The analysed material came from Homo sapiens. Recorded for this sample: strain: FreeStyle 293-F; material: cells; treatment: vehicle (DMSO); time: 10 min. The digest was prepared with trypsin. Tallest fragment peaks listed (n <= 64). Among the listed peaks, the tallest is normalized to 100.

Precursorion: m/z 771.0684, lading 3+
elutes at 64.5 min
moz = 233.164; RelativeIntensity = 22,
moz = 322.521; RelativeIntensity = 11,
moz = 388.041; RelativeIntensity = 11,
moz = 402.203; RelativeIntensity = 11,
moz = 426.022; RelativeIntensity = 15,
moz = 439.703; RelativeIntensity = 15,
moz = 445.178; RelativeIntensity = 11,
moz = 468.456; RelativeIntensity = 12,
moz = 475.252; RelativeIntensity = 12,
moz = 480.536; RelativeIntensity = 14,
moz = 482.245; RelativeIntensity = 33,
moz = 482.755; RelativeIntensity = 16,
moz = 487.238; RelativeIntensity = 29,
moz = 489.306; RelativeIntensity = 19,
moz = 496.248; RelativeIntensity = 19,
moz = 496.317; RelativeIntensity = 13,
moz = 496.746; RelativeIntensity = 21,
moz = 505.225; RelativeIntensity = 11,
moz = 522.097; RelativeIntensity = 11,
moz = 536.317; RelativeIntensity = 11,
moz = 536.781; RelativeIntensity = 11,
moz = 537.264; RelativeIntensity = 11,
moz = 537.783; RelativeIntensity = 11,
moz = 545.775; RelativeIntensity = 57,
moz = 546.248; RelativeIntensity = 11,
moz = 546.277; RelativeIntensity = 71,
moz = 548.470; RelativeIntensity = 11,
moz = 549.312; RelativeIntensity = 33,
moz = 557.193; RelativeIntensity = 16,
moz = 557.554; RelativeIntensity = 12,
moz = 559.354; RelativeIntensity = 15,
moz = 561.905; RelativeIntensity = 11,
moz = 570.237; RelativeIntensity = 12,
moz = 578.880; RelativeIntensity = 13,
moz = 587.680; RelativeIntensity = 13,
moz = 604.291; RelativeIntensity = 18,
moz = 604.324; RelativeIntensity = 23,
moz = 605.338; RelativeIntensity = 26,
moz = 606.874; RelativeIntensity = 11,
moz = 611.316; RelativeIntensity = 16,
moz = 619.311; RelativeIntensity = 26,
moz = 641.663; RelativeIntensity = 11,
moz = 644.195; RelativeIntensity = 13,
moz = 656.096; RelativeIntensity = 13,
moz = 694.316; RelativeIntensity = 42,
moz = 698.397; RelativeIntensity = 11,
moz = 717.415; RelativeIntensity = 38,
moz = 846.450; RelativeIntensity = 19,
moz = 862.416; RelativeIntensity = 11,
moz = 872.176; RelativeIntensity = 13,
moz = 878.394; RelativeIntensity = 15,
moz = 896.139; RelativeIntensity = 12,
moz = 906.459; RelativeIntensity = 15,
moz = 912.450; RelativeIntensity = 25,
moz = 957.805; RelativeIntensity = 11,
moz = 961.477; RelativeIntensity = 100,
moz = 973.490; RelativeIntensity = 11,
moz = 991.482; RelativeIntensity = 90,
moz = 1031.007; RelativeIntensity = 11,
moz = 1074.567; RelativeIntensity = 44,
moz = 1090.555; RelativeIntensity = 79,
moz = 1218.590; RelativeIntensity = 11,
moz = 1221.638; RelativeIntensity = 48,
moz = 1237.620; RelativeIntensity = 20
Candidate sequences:
  VAEEH[Carbamidomethyl]APSIVFIDEIDAIGTK, long shot
  [Carbamidomethyl]-VAEEHAPSIVFIDEIDAIGTK, long shot
  VAEE[Carbamidomethyl]HAPSIVFIDEIDAIGTK, long shot
  VAE[Carbamidomethyl]EHAPSIVFIDEIDAIGTK, long shot
Neutral mass: 2310.183 Da
Explained peaks (top candidate): {"b8++": 439.70, "internal-VFID": 475.25, "b9-H2O++": 487.24, "y5": 489.31, "b9++": 496.25, "b9++ iso1": 496.75, "internal-FIDE": 505.23, "b10-H2O++": 536.78, "y10++": 537.78, "b10++": 545.78, "b10++ iso1": 546.28, "y6": 604.32, "y11++": 611.32, "b11++": 619.31, "b6": 694.32, "y7": 717.42, "y8": 846.45, "b8": 878.39, "y9": 961.48, "b9-H2O": 973.49, "b9": 991.48, "y10": 1074.57, "b10": 1090.56, "y11": 1221.64, "b11": 1237.62}